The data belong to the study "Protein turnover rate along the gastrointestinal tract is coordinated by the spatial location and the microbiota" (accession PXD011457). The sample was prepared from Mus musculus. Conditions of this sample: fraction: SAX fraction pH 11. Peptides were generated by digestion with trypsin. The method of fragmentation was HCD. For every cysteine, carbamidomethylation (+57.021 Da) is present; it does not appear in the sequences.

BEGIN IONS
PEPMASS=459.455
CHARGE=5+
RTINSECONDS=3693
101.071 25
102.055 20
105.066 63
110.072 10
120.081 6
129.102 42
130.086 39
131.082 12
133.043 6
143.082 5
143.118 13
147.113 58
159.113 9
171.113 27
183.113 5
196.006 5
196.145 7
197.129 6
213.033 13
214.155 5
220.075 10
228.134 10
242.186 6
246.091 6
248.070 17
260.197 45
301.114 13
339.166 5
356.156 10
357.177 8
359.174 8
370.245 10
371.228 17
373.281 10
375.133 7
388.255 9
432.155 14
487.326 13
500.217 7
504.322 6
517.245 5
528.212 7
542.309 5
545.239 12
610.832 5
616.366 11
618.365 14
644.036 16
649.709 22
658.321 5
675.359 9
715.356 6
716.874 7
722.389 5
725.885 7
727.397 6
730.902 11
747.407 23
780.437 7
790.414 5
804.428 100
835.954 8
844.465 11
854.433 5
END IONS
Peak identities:
y1 +K	147.113
y2 +I	260.197
y3 +Q	388.255
y4 +V	487.326
y5 +E	616.366
y16+++	649.709
y1-H2O	129.102
y1-NH3	130.086
y2-H2O	242.186
y3-H2O	370.245
y3-NH3	371.228
y6-NH3	727.397
y11-NH3++	675.359
a2	159.113
internal QEV-H2O	339.166
internal QEV	357.177
Q immonium	101.071
E immonium	102.055
H immonium	110.072
C(cam) immonium	133.043
Candidate peptides: {"VSCPRTLIVRHETQEVQIK": "good"}
Chemical formula: C98H169N31O30S; Calculated monoisotopic mass: 2292.2372 Da; Share of listed intensity explained: 40%; Cleavages seen: 6 of 18; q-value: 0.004; Stretches of unproven order: V1-C3, P4-Q14